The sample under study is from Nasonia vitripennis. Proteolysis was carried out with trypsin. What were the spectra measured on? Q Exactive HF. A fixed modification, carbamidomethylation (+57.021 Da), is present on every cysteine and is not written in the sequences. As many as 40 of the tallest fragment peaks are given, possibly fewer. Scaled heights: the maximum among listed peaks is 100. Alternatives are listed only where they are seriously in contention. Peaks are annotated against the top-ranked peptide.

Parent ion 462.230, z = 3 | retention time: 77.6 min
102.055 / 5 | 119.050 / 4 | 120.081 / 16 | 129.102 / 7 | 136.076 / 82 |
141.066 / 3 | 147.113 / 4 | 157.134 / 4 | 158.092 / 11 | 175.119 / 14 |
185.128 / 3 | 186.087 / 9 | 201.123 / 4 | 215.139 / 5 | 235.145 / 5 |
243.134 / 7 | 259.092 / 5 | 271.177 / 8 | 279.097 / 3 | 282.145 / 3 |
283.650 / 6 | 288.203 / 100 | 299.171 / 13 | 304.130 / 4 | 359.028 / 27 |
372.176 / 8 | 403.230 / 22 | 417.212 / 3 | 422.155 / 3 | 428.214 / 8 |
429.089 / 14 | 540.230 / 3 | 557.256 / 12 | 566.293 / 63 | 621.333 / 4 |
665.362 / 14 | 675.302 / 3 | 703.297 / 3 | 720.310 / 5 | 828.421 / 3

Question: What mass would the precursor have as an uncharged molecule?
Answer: 1383.668 Da, calculated as (m/z − 1.00728) × 3.

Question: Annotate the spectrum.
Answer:
y1	175.119
y2	288.203
y3	403.230
y4	566.293
y4 2+	283.650
y5	665.362
y6	828.421
b2	186.087
b3	299.171
b4	428.214
b5	557.256
b3-NH3	282.145
b5-NH3	540.230
b6-NH3	703.297
a2	158.092
a3	271.177
AL-CO internal	157.134
AL internal	185.128
LE-CO internal	215.139
LE internal	243.134
EE internal	259.092
YD internal	279.097
LEE internal	372.176
EEY internal	422.155
Imm-E	102.055
Imm-Y	136.076

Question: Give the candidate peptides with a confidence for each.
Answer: NALEEYVYDLR
Estimated confidence: 0.99

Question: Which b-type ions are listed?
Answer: b2, b3, b4 and b5.

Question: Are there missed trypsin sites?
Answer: Count: 0.